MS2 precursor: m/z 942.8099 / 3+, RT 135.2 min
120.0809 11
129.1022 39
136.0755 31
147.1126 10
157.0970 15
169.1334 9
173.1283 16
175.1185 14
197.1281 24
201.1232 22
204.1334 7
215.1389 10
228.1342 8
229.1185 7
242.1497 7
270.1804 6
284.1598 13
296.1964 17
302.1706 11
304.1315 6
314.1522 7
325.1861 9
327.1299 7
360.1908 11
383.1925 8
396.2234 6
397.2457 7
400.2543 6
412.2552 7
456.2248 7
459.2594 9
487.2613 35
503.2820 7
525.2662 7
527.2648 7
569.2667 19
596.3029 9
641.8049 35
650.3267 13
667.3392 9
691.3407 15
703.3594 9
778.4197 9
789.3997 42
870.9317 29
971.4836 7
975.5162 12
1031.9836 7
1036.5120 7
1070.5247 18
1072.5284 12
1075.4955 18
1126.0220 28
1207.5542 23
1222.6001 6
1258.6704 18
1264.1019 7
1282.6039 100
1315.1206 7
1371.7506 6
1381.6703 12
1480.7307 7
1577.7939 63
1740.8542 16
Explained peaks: 175.12 y1+ +R | 487.26 y5+ | 650.33 y6+ +Y | 778.42 y7+ +K | 1070.52 y9+ +YE | 1282.60 y11+ +PD | 641.80 y11++ | 1381.67 y12+ +V | 691.34 y12++ | 1480.73 y13+ +V | 1577.79 y14+ +P | 789.40 y14++ | 1740.85 y15+ +Y | 870.93 y15++ | 1036.51 y18++ +MTV | 157.10 b2+ +GV | 270.18 b3+ +L | 525.27 b6-NH3+ | 596.30 b7-NH3+ | 667.34 b8-NH3+ | 129.10 a2+ | 169.13 int PV-CO | 173.13 int TV-CO | 197.13 int PV | 201.12 int TV | 228.13 int LN | 296.20 int PVV | 304.13 int AMT | 360.19 int VYP | 459.26 int VYPV | 136.08 imm. Y
Interpretation: GVLNGTAAAMTVYPVVPDYEKYPGTGR
Reliability: 0.99
Other possibilities: n/a
Formula: C127H196N32O39S | Share of listed intensity explained: 66% | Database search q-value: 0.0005 | Measured neutral mass: 2825.408 Da

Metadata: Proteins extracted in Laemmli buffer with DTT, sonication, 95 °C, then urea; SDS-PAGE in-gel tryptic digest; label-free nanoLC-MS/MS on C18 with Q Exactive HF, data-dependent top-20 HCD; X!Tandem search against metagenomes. The sample: organism: microbial mat metagenome (Epsilon- and Gammaproteobacteria); material: filamentous microbial biofilm; setting: shallow-water marine gas vent, about 3 m depth; extract: total protein, Laemmli buffer and urea, in-gel trypsin digest; method: label-free nanoLC-MS/MS, C18, Q Exactive HF, data-dependent acquisition. The protease used was trypsin.